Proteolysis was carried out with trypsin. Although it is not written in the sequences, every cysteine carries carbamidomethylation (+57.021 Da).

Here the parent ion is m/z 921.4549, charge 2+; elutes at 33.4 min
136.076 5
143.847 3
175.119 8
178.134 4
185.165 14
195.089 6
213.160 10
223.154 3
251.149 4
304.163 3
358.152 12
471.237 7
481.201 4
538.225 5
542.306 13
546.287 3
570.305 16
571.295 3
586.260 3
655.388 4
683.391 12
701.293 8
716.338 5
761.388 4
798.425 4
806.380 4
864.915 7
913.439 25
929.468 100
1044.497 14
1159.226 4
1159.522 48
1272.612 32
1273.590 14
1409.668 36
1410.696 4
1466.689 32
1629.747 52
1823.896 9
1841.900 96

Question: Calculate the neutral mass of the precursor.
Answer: (m/z − 1.00728) × 2 = 1840.895 Da.

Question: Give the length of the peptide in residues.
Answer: Length: 16 residues.

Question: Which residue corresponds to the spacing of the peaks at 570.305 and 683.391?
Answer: A gap of 113.086 fits leucine or isoleucine (L/I), residue mass 113.084.

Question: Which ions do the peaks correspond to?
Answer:
- 175.119: y1
- 304.163: y2
- 546.287: y4
- 761.388: y6
- 929.468: y8
- 1044.497: y9
- 1159.522: y10
- 1272.612: y11
- 1409.668: y12
- 1466.689: y13
- 1629.747: y14
- 864.915: y15++
- 213.160: b2
- 570.305: b5
- 683.391: b6
- 798.425: b7
- 913.439: b8
- 806.380: y14-H2O++
- 185.165: a2
- 542.306: a5
- 1841.900: prec
- 195.089: internal-GH
- 223.154: internal-HL-CO
- 251.149: internal-HL
- 358.152: internal-YGH
- 471.237: internal-YGHL
- 136.076: immonium Y

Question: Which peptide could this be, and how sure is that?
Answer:
* IVYGHLDDPASQEIER [0.99]

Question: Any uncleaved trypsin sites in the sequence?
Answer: No, none.